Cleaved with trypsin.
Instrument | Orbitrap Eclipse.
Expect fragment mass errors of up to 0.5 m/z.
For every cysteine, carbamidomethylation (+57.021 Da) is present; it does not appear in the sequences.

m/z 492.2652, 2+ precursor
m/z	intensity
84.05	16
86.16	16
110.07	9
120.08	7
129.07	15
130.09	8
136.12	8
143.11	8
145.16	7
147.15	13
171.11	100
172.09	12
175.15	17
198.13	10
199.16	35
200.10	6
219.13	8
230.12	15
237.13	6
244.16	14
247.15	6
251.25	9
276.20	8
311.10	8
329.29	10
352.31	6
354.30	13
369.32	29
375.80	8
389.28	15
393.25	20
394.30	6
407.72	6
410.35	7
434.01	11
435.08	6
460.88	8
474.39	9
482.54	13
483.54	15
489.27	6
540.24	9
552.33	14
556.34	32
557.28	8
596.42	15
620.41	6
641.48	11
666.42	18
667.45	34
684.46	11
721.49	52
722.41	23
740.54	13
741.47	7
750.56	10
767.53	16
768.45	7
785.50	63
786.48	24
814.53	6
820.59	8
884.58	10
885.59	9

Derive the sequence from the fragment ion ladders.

Given a precursor m/z of 492.2652 and a charge of 2+, the neutral mass equals 982.516 Da.

y ions: C-terminus first, starting mass water plus a proton (19.018):
y1 147.15: +128.13 = K/Q
y3 393.25: +246.10 = maybe D + M, or F + V, or M(+15.99) + V; order not shown
y4 556.34: +163.09 = Y
y5 684.46: +128.12 = K/Q
y6 785.50: +101.04 = T
y7 884.58: +99.08 = V
From the final y ion to the whole peptide (MH+): 98.94 = V

These singly charged ions give only part of the sequence: VVT(K/Q)Y<246.10>(K/Q).

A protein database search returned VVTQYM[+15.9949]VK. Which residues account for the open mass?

246.10: M[+15.9949]V, 246.104 by calculation
Total: 982.516 Da calculated, 982.516 Da from the precursor.

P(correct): 99%
Labelled peaks: 147.15 [y1], 393.25 [y3], 556.34 [y4], 684.46 [y5], 785.50 [y6], 884.58 [y7], 199.16 [b2], 129.07 [y1-H2O], 410.35 [b4-H2O], 171.11 [a2], 483.54 [precursor-H2O^2+], 136.12 [Imm-Y], 394.30 [y3 isotope], 557.28 [y4 isotope], 786.48 [y6 isotope]